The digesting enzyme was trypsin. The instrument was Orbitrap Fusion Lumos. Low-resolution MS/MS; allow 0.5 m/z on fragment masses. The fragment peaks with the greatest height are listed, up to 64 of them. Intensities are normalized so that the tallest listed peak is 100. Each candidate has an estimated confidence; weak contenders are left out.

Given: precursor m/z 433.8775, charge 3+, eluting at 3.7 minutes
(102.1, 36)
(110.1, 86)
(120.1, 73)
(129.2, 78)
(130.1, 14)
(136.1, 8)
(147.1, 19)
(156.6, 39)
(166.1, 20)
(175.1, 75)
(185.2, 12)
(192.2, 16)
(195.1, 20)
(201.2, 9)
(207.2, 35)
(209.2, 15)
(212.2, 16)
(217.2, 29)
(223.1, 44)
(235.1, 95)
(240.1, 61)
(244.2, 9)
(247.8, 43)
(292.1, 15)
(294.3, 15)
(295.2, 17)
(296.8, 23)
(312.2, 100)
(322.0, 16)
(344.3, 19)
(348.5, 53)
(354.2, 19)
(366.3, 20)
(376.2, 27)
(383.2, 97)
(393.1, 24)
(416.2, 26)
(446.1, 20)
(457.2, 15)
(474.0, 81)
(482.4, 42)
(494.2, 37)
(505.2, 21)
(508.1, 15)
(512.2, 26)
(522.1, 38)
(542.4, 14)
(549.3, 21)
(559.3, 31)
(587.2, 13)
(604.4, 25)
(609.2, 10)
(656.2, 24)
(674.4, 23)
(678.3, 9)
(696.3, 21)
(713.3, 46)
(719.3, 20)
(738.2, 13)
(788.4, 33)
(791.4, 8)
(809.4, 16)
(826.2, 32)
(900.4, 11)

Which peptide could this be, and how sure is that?
(-17.03)-QQPHISNEAHR - 0.99

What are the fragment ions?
{"y2": 312.2, "y3": 383.2, "imm H": 110.1, "y1": 175.1, "b2": 240.1, "y6": 713.3, "b2-NH3": 223.1, "y8^2": 482.4, "y2^2": 156.6, "b7": 788.4, "y4": 512.2, "b6": 674.4, "y6-NH3": 696.3, "y3^2": 192.2, "y7-NH3": 809.4, "b5^2": 294.3, "b4-NH3": 457.2, "b5": 587.2}

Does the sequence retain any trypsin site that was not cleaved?
No, none.

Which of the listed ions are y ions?
y1, y2, y3, y4, y6 and y8.

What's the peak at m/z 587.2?
The peak at m/z 587.2 belongs to b5, i.e. the first 5 residues (QQPHI), charge 1+.

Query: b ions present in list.
b2, b5, b6 and b7.